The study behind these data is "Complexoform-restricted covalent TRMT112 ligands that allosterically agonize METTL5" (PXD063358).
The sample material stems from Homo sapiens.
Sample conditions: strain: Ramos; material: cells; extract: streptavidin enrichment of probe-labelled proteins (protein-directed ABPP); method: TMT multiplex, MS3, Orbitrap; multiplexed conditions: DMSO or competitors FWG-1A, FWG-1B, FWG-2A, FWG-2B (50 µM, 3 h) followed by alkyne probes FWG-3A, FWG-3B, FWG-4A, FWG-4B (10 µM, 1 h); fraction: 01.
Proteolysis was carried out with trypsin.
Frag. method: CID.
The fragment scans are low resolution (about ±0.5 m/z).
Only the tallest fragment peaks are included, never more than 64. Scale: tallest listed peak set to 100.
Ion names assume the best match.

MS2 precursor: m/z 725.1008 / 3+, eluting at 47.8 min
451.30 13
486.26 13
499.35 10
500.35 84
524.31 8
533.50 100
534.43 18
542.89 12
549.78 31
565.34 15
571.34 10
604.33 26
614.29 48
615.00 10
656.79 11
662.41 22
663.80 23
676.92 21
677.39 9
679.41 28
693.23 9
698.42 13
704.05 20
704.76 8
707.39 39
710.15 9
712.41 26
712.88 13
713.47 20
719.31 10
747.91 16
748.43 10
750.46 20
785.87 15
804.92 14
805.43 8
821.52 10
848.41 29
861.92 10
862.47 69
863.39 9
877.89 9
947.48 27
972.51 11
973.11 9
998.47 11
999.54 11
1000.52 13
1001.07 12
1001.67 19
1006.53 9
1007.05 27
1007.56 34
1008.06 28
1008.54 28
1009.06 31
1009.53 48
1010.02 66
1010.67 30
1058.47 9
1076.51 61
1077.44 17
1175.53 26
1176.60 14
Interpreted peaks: 862.47 -> b(11)++, 679.41 -> y(3), 712.41 -> b(8)++, 662.41 -> y(10)++ or y(3)-NH3, 676.92 -> b(7)++, 750.46 -> y(4), 747.91 -> b(9)++, 565.34 -> y(2), 804.92 -> b(10)++, 451.30 -> y(1), 542.89 -> b(4)++, 571.34 -> b(5)++, 821.52 -> y(5), 499.35 -> b(3)++
Sequences that fit:
* (tmtpro)-K(tmtpro)LFSGPNAANNK(tmtpro) | very strong, 99%
Mods: a TMTpro tag on the N-terminus, a TMTpro tag on K1 and a TMTpro tag on K12 | Chemical formula: C79[13C]21H164N20[15N]6O26 | Calculated mass: 2172.2837 Da | Explained intensity: 20% | Backbone bonds with an ion: 8 of 11 | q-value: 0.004 | Taxon: Homo sapiens | Observed mass: 2172.281 Da | Specificity: one end was not made by the enzyme